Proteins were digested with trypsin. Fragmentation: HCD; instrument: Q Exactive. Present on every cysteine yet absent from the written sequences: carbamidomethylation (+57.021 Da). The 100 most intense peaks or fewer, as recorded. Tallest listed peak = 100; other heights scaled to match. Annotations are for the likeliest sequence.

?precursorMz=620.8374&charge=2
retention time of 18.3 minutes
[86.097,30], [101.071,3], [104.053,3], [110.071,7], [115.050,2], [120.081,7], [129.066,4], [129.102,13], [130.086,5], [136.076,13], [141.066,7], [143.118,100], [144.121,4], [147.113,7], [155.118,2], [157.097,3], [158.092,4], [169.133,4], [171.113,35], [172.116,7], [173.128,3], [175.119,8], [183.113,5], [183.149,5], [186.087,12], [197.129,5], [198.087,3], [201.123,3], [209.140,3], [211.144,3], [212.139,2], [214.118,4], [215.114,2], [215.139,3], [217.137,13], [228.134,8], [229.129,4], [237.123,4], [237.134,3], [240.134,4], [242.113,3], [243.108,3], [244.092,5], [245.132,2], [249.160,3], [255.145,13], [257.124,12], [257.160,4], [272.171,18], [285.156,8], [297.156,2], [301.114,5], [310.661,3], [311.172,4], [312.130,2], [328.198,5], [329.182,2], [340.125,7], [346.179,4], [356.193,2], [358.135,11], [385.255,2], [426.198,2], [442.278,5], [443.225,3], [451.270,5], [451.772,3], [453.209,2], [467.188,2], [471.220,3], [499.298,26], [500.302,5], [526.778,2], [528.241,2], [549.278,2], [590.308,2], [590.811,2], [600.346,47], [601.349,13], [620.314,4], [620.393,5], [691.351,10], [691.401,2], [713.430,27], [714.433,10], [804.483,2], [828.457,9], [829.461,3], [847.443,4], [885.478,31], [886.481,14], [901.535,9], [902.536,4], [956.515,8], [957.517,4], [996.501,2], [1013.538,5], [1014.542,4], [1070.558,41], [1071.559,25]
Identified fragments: 86.097 immonium L/I; 101.071 int GA-CO; 115.050 int GG; 129.066 int GA; 129.102 int VG-CO; 143.118 a(2); 144.121 a(2) 13C; 157.097 int VG; 158.092 y(1)-NH3; 171.113 b(2); 172.116 b(2) 13C; 175.119 y(1); 183.149 int LP-CO; 186.087 int GGA; 197.129 int IT-H2O; 211.144 int LP; 214.118 int VGG; 215.139 int IT; 228.134 b(3); 243.108 int GGAG; 244.092 int AGD; 255.145 y(2)-NH3; 257.160 a(4); 272.171 y(2); 285.156 b(4); 301.114 int GAGD; 328.198 a(5); 329.182 int ITGG; 356.193 b(5); 385.255 y(3); 442.278 y(4); 499.298 y(5); 500.302 y(5) 13C; 526.778 y(12)-H2O++; 528.241 b(7); 600.346 y(6); 601.349 y(6) 13C; 713.430 y(7); 714.433 y(7) 13C; 828.457 y(8); 829.461 y(8) 13C; 885.478 y(9); 886.481 y(9) 13C; 956.515 y(10); 957.517 y(10) 13C; 996.501 y(11)-NH3; 1013.538 y(11); 1014.542 y(11) 13C; 1070.558 y(12); 1071.559 y(12) 13C
Top hit: AVGGAGDITGGLPR - near certain, 99%
Mods: none; Monoisotopic mass: 1239.6571 Da; Bond coverage: 12 of 13; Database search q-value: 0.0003; Residues whose order the peaks leave open: A1-V2